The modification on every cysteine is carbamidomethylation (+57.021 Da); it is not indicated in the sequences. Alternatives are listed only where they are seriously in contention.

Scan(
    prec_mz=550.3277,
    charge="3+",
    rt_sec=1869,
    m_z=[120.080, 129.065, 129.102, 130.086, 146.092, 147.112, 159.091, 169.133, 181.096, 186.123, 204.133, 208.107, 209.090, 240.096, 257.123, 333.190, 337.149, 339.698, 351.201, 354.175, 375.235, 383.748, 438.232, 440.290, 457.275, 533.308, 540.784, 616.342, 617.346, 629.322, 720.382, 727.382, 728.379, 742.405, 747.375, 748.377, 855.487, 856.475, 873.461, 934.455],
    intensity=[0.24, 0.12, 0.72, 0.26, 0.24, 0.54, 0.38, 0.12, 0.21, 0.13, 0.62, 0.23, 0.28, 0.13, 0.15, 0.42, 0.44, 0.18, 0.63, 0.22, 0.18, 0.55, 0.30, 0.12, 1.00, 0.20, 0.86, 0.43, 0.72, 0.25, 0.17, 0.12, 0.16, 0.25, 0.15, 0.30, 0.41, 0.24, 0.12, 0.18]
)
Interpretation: KIKNNPVLIGDPGVGK [90%]
Elemental formula: C74H129N21O21
Theoretical neutral mass: 1647.9672 Da
Precursor mass error: -3.6 ppm
Measured neutral mass: 1647.961 Da
Marked peaks:
129.102,y1-H2O
130.086,y1-NH3
147.112,y1
186.123,y2-H2O
204.133,y2
339.698,b6-NH3++
457.275,y5
629.322,y7
742.405,y8
855.487,y9

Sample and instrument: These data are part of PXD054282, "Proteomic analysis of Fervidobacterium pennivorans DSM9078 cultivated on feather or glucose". Source species: Fervidobacterium pennivorans DSM 9078. Recorded for this sample: strain: DSM 9078; genome: CP003260. Protease used: trypsin. The mass spectrometer used for acquisition was Orbitrap Exploris 480.